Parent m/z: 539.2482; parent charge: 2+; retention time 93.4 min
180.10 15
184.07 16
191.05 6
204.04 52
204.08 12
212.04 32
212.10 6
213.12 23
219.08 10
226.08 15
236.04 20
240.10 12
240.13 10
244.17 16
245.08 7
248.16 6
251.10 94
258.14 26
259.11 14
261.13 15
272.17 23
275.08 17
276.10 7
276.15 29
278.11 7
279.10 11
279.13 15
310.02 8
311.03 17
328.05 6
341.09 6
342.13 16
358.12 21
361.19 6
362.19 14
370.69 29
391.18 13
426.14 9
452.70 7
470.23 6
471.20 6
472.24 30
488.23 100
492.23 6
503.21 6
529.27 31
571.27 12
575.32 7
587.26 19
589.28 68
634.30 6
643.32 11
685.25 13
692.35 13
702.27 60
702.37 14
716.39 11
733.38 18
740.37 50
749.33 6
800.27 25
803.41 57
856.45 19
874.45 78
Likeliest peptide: (+43.01)-C(+57.02)ATITPDEK, 0.99
Modified residues: carbamylation on the N-terminus and carbamidomethylation on C1; Formula: C43H72N12O18S; Calculated mass: 1076.4808 Da; Mass error: +0.9 ppm; Cleavages seen: 7 of 8
Peak annotations:
mz,ion
204.04,b1
258.14,y2-H2O
275.08,b2
276.15,y2
342.13,internal PDE
358.12,b3-H2O
391.18,y3
470.23,y4-H2O
471.20,b4-H2O
488.23,y4
571.27,y5-H2O
589.28,y5
702.37,y6
803.41,y7
856.45,y8-H2O
874.45,y8

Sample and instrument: This sample is of Homo sapiens origin. Recorded for this sample: run type: fraction series; material: cell lysate tryptic digest; method: 2D SCX-RP UHPLC-MS/MS, long gradients; fraction: SCX flow-through. Protease: trypsin. Fragmentation = HCD.